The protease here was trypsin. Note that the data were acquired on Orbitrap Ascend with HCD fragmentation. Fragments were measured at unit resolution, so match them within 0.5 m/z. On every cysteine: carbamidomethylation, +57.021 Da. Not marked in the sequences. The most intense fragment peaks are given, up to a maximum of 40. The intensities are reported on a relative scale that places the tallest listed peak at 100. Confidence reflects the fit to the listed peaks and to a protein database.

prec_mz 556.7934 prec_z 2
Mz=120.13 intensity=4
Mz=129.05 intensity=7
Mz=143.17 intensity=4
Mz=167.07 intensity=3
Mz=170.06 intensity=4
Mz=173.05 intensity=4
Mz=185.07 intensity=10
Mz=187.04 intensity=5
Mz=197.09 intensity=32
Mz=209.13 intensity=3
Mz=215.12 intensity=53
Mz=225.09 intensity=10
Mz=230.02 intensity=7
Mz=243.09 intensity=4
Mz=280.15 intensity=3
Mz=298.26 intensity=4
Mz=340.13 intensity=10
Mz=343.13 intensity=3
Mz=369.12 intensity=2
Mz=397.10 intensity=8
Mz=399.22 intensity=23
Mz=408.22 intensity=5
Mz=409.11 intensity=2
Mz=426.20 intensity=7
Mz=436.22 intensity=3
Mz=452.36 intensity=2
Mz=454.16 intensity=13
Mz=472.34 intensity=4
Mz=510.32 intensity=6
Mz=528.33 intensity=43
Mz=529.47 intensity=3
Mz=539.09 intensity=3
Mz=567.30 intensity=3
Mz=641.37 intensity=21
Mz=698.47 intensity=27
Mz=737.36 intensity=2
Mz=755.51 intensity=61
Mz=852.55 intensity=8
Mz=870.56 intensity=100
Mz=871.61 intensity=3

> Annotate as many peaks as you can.
167.07 is y1-H2O, 185.07 is y1, 215.12 is a2, 225.09 is b2-H2O, 243.09 is b2, 280.15 is y2-H2O, 298.26 is y2, 340.13 is b3-H2O, 397.10 is b4-H2O, 399.22 is y3, 454.16 is b5-H2O, 472.34 is b5, 510.32 is y4-H2O, 528.33 is y4, 529.47 is y4 13C, 567.30 is b6-H2O, 641.37 is y5, 698.47 is y6, 737.36 is y7-H2O, 755.51 is y7, 852.55 is y8-H2O, 870.56 is y8, 871.61 is y8 13C

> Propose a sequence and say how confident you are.
EIDGGLETLR(+10) (firm, 99%)

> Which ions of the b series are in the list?
b2 and b5.